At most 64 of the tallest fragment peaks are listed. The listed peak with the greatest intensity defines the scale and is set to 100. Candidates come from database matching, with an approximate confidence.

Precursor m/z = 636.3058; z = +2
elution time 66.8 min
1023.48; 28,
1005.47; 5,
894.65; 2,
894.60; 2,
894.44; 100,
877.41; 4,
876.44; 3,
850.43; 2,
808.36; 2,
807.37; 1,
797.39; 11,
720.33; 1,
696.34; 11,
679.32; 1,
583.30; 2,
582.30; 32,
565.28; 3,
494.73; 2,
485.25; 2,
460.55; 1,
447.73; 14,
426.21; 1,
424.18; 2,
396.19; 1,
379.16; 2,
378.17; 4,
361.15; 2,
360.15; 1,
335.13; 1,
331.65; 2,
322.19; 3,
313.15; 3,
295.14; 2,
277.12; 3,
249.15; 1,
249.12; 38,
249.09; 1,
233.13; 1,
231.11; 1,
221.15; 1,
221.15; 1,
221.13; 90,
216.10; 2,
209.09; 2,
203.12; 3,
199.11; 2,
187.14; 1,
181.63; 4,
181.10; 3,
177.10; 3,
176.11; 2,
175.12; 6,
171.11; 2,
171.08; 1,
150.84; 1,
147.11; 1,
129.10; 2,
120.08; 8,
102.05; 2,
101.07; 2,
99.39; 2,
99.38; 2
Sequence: TFEPTNPYFR
Chance of being right: 99%
Also possible: none found
PTMs: none
Chemical formula: C60H82N14O17
Calculated monoisotopic mass: 1270.5982 Da
Error: -0.9 ppm
Bonds covered: 8 of 9
Residues the ladder does not order: T1-F2
Annotation:
| m/z | ion |
|---|---|
| 175.12 | y1+ |
| 322.19 | y2+ |
| 485.25 | y3+ |
| 582.30 | y4+ |
| 696.34 | y5+ |
| 797.39 | y6+ |
| 894.44 | y7+ |
| 447.73 | y7++ |
| 1023.48 | y8+ |
| 249.12 | b2+ |
| 378.17 | b3+ |
| 565.28 | y4-NH3+ |
| 679.32 | y5-NH3+ |
| 876.44 | y7-H2O+ |
| 877.41 | y7-NH3+ |
| 1005.47 | y8-H2O+ |
| 231.11 | b2-H2O+ |
| 360.15 | b3-H2O+ |
| 221.13 | a2+ |
| 171.11 | internal-PT-CO |
| 181.10 | internal-PT-H2O |
| 199.11 | internal-PT |
| 216.10 | internal-TN |
| 277.12 | internal-FE |
| 295.14 | internal-PTN-H2O |
| 313.15 | internal-PTN |
| 720.33 | internal-PTNPYF |
| 102.05 | imm. E |
| 120.08 | imm. F |

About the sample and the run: The origin of the sample is Arabidopsis thaliana. Sample details: genotype: DCS3 overexpression (HA tag); treatment: immunoprecipitation bait DCS3 (HA tag). Digestion protease: trypsin. Spectra were recorded on Orbitrap Fusion using HCD fragmentation.